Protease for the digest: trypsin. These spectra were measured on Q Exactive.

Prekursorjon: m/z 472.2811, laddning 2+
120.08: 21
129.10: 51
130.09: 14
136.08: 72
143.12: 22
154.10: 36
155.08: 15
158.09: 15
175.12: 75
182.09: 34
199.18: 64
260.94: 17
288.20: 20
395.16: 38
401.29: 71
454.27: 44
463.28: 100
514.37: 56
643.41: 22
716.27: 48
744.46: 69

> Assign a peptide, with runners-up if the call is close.
QATEILLR
Chance of being right: 99%

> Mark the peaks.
[(158.09, "y1-NH3"), (175.12, "y1"), (182.09, "b2-H2O"), (288.20, "y2"), (401.29, "y3"), (463.28, "prec-H2O^2"), (514.37, "y4"), (643.41, "y5"), (744.46, "y6")]